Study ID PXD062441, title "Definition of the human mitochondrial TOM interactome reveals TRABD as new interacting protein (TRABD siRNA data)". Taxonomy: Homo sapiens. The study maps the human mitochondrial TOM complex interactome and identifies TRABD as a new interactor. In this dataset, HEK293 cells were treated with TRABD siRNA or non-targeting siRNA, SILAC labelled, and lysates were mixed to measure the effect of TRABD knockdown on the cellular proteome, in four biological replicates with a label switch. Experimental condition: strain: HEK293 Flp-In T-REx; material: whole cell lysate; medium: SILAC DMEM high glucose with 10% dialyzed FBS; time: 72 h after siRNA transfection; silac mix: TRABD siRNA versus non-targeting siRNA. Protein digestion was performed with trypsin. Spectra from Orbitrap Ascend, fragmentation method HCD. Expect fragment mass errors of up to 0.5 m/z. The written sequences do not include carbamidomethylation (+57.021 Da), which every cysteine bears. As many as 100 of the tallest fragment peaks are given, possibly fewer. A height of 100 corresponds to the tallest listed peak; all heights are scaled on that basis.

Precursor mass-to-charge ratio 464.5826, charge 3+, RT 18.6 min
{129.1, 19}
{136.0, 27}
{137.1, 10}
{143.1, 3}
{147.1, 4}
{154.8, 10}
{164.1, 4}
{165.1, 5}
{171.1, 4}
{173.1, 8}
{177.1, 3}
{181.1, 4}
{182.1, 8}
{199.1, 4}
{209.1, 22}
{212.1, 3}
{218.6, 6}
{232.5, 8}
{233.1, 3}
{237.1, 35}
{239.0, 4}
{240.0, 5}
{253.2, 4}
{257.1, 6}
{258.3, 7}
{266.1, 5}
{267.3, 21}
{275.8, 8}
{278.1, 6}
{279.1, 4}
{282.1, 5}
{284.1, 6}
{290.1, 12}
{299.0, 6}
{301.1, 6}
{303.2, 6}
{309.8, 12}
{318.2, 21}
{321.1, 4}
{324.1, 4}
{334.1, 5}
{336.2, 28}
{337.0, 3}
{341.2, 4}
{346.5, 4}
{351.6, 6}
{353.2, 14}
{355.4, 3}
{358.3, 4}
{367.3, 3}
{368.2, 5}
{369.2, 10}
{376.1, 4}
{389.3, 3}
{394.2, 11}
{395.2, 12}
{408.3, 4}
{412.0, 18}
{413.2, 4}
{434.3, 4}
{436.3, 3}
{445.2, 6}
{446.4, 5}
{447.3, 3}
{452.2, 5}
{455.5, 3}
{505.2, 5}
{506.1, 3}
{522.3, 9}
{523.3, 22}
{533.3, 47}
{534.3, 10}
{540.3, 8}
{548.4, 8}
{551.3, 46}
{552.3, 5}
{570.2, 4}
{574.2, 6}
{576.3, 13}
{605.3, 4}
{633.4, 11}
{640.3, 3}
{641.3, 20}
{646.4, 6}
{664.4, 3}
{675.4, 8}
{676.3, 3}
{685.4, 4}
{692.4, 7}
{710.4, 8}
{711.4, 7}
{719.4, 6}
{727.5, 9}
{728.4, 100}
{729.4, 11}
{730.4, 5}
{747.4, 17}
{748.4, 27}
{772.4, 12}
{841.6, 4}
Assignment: HVVQSISTQQEK[+8.0142]
P(correct): 99%
Share of listed intensity explained: 43%
Backbone bonds with an ion: 8 of 11
Protein's organism: Homo sapiens
Measured neutral mass: 1390.726 Da
Peak annotations: 209.1 is a2 | 232.5 is b4²⁺ | 237.1 is b2 | 266.1 is y2-H2O | 284.1 is y2 | 318.2 is b3-H2O | 336.2 is b3 | 394.2 is y3-H2O | 395.2 is y3-NH3 | 522.3 is y4-H2O | 523.3 is a5 or y4-NH3 | 533.3 is b5-H2O | 540.3 is y4 | 551.3 is b5 | 552.3 is b5 M+1 | 641.3 is y5 | 664.4 is b6 | 728.4 is y6 | 729.4 is y6 M+1